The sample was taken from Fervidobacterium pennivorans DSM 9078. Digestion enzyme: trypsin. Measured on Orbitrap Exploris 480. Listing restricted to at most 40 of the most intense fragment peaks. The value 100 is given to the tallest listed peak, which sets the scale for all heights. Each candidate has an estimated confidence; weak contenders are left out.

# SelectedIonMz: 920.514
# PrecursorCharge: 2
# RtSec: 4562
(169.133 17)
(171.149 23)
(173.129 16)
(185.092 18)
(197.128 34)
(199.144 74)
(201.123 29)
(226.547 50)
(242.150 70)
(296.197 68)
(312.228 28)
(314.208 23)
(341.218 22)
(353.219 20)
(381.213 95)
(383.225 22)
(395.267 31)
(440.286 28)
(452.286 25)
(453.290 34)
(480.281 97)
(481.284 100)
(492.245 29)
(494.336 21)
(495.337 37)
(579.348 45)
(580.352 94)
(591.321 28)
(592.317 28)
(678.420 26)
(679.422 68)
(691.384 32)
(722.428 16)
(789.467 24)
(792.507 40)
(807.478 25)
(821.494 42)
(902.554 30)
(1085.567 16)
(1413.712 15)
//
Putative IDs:
#1 TVLINTITNRPLIEEN, 30%
#2 other, 70%
Fragment assignments: 1085.567 [y9], 1413.712 [y12], 201.123 [b2], 314.208 [b3], 591.321 [y10-NH3^2], 296.197 [b3-H2O], 173.129 [a2]